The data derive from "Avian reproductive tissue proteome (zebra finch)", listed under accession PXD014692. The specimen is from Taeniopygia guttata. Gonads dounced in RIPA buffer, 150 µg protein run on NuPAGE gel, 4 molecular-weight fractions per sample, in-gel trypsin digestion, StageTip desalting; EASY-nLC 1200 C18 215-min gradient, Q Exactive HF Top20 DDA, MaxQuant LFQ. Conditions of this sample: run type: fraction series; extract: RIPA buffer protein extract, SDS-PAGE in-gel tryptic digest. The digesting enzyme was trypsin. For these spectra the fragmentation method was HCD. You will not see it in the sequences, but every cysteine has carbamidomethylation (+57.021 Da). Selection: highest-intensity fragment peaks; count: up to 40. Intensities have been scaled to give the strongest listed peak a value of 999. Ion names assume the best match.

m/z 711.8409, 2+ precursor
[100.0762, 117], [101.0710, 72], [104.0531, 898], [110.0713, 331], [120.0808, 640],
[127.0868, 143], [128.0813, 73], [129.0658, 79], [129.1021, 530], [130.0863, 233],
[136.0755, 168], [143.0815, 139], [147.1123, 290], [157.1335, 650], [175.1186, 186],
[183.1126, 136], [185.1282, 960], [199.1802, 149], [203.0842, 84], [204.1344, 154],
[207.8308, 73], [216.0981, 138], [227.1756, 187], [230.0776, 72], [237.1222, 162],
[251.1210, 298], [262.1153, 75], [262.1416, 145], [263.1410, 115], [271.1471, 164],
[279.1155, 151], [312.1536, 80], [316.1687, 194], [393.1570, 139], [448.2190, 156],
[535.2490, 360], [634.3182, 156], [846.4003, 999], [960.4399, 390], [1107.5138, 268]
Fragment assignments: imm(M) 104.05 | imm(F) 120.08 | y1-H2O 129.10 | y1-NH3 130.09 | y1 147.11 | a2 157.13 | b2 185.13 | internal AM 203.08 | internal MF-CO 251.12 | y2 262.14 | internal MF 279.12 | internal PDV 312.15 | b3 316.17 | internal MFN 393.16 | y3 448.22 | y4 535.25 | y5 634.32 | y7 846.40 | y8 960.44 | y9 1107.51
Plausible peptides:
  LAMFNPDVSWDK, probability 0.99
Modifications: none
Error: +1.6 ppm
Cleavages seen: 9 of 11
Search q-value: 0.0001
Precursor neutral mass: 1421.667 Da